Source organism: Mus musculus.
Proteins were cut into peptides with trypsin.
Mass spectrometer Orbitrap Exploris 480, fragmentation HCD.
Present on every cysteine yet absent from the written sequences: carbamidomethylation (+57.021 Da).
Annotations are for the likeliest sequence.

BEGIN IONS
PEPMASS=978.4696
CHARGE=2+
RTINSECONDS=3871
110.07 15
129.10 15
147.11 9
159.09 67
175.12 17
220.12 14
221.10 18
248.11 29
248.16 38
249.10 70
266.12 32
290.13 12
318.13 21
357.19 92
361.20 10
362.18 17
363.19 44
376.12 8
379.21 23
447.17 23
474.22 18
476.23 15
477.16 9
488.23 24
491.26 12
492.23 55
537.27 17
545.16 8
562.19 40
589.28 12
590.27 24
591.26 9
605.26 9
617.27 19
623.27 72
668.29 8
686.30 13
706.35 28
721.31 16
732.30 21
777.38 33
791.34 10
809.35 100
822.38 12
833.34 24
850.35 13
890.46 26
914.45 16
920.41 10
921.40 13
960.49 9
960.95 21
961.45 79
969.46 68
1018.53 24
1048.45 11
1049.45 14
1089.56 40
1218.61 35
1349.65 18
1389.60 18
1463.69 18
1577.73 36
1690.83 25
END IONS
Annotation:
- b2-NH3, 249.10
- p-H2O++, 969.46
- y10, 1089.56
- y14, 1577.73
- y11, 1218.61
- y7, 777.38
- b2, 266.12
- b2-H2O, 248.11
- y6, 706.35
- y8, 890.46
- y15, 1690.83
- b5-NH3, 590.27
- y9, 1018.53
- b3, 379.21
- y13, 1463.69
- y12, 1349.65
- y1, 175.12
- b3-NH3, 362.18
- b6-NH3, 721.31
- b4-NH3, 476.23
- H immonium, 110.07
- b9-NH3, 1049.45
- b7-NH3, 850.35
- y4, 491.26
- b5-H2O, 589.28
- b8-H2O, 920.41
- b3-H2O, 361.20
Candidate sequences: {"QHLNNMEAQLASQSTQR": 0.99}
Mods: none
Formula: C78H130N28O29S
Share of listed intensity explained: 40%
Protein: Nucleoprotein TPR (Tpr, F6ZDS4)
Position in protein: 980-996
Precursor neutral mass: 1954.925 Da